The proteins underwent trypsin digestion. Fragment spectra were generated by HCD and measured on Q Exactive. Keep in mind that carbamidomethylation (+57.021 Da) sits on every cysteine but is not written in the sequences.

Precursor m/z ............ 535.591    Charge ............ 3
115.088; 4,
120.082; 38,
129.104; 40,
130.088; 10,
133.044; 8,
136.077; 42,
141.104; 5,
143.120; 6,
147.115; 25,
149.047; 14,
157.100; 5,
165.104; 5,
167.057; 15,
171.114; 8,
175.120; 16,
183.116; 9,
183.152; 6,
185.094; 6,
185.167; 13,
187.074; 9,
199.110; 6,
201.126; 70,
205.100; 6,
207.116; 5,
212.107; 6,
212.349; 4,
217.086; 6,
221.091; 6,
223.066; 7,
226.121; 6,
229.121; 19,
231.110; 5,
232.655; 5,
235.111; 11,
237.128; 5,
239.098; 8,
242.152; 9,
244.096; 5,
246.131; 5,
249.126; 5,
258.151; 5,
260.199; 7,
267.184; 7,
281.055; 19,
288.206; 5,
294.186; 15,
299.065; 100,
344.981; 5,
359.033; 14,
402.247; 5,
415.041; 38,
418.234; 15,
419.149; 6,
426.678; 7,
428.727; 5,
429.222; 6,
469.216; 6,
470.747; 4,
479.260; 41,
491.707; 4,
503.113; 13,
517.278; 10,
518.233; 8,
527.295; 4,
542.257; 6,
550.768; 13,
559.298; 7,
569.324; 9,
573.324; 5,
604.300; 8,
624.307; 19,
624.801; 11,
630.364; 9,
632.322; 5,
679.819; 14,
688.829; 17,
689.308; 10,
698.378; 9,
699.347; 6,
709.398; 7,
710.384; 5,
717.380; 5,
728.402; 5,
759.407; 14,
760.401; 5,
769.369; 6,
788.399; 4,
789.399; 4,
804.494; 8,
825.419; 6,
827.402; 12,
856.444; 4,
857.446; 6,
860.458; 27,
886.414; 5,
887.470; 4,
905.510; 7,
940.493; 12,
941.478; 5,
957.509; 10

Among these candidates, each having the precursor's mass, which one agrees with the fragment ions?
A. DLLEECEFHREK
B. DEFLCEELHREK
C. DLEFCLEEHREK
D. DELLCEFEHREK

C fits best.

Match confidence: 99%
Fragment matches:
m/z 201.126: a2+
m/z 129.104: y1-H2O+
m/z 120.082: imm(F)
m/z 147.115: y1+
m/z 624.307: y9++
m/z 229.121: b2+
m/z 688.829: y10++
m/z 679.819: y10-H2O++
m/z 550.768: y8++
m/z 827.402: y6+
m/z 940.493: y7+
m/z 130.088: y1-NH3+
m/z 569.324: y4+
m/z 698.378: y5+
m/z 133.044: imm(C(cam))
m/z 542.257: y8-NH3++
m/z 258.151: y2-H2O+
m/z 470.747: y7++